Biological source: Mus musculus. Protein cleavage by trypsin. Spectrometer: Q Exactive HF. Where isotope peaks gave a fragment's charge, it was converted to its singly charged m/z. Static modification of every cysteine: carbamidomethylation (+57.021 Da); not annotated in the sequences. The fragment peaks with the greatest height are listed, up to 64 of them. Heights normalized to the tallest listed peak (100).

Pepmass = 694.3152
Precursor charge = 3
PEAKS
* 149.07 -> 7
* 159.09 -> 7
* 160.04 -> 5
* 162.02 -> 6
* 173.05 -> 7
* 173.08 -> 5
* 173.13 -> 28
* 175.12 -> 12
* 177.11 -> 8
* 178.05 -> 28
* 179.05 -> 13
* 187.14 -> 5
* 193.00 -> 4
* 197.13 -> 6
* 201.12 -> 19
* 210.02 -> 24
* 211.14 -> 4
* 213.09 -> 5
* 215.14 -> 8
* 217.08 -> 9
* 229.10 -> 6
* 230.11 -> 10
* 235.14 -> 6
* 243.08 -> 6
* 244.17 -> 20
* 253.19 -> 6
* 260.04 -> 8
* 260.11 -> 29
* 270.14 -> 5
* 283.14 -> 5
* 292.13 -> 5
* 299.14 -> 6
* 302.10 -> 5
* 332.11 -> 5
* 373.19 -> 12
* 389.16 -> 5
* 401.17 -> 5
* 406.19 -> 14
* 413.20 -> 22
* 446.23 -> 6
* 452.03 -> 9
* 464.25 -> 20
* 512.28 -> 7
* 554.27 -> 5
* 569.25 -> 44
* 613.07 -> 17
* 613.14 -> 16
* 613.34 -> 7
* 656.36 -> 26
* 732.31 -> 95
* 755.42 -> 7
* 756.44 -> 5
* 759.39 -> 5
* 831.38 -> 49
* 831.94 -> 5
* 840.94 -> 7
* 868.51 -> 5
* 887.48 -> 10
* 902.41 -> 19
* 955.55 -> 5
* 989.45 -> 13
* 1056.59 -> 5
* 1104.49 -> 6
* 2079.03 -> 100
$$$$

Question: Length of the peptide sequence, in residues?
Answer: Peptide length = 18 residues.

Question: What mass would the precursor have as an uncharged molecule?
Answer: Subtract 1.00728 from the m/z and multiply the result by 3: 2079.924 Da.

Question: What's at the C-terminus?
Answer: The residue is arginine (R).

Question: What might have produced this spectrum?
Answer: MQLSSLTSEDSAVYYCAR
Probability correct: 99%
Other contenders: none in contention

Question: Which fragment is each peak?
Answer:
175.12 y1
243.08 b2-17
260.11 b2
332.11 int(SED)
373.19 b3
389.16 y3-17
406.19 y3
569.25 y4
732.31 y5
831.38 y6
902.41 y7
989.45 y8

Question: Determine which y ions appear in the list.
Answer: y1, y3, y4, y5, y6, y7 and y8.

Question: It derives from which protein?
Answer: Ig heavy chain V region 1-72 (Ighv1-72, P06328), residues 100 to 117 (shared; other genes: 73).